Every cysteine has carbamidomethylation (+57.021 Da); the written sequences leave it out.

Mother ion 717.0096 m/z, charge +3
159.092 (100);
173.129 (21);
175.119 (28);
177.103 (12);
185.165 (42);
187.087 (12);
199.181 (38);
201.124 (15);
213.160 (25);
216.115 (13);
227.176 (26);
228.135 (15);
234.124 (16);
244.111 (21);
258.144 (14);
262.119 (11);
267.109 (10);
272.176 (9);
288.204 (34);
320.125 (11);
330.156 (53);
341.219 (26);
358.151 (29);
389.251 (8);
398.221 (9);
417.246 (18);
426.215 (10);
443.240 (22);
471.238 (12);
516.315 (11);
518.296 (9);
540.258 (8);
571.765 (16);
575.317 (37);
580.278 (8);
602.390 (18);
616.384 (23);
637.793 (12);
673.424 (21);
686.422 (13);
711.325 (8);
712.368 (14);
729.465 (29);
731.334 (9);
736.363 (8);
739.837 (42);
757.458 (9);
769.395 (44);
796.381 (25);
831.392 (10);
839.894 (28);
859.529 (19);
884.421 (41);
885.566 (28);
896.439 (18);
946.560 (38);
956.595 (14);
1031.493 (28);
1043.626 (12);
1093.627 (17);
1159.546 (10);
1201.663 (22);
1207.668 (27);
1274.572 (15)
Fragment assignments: 175.119 = y(1); 288.204 = y(2); 417.246 = y(3); 518.296 = y(4); 575.317 = y(5); 712.368 = y(6); 769.395 = y(7); 884.421 = y(8); 1031.493 = y(9); 1159.546 = y(10); 580.278 = y(10)^2; 1274.572 = y(11); 637.793 = y(11)^2; 711.325 = y(12)^2; 739.837 = y(13)^2; 796.381 = y(14)^2; 839.894 = y(15)^2; 896.439 = y(16)^2; 358.151 = b(4); 471.238 = b(5); 571.765 = y(10)-17^2; 540.258 = b(6)-18; 330.156 = a(4); 443.240 = a(5); 173.129 = LS-28 internal; 201.124 = LS internal; 258.144 = SLG internal; 320.125 = GFD internal; 159.092 = W immonium
Potential peptides:
1. GGGWLSLGFDQFDGHGTELR, confident, 99%
Molecular formula: C96H137N27O30
Monoisotopic mass: 2148.0025 Da
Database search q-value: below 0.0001
Protein's organism: Paracoccus denitrificans
Neutral mass: 2148.007 Da
Likely also present: GPQSVFYGSNASAGVINIITR, charge 3, m/z 717.71; its peaks: 389.251 = y(3); 729.465 = y(6); 956.595 = y(9); 1043.626 = y(10)

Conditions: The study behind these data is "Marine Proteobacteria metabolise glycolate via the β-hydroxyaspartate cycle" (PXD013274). The sample was sourced from Paracoccus denitrificans PD1222. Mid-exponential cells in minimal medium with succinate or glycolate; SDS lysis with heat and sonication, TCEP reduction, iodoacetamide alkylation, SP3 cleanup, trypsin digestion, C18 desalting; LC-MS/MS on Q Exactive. Conditions of this sample: strain: PD1222; material: cells; time: mid-exponential phase; extract: SDS lysate, tryptic peptides (SP3). Cleavage enzyme: trypsin. Data were collected on Q Exactive.